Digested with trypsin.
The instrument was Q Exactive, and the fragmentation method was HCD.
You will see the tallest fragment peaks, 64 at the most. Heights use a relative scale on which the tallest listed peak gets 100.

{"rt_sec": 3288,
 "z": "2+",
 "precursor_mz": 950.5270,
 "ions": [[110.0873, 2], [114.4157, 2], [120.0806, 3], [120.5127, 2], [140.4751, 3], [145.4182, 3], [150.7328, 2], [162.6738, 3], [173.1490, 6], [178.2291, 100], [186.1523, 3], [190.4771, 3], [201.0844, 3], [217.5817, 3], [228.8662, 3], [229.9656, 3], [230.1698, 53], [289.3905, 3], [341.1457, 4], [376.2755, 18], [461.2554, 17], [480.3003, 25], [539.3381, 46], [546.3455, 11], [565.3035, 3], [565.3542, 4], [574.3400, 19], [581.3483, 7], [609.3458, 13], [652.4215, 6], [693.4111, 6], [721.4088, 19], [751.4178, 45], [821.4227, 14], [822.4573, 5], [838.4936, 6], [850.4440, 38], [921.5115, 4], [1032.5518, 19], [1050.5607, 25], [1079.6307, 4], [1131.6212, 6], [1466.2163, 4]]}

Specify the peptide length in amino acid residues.
13 residues long.

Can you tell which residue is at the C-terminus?
It is lysine (K).

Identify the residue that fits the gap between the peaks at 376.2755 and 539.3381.
Gap of 163.0626 observed, consistent with residue mass 163.0633 for tyrosine (Y).

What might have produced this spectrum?
1) [+229.1629]-SGSLFEVTVPDYK[+229.1629], 0.99

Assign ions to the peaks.
120.0806 imm. F
230.1698 whole tag
376.2755 y1
461.2554 b3
539.3381 y2
546.3455 a4
574.3400 b4
693.4111 a5
721.4088 b5
751.4178 y4
822.4573 a6
850.4440 b6
1032.5518 b8-H2O
1050.5607 b8
1131.6212 b9-H2O

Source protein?
Dynein axonemal heavy chain 17 (Dnah17, D4A599), residues 1252 to 1264.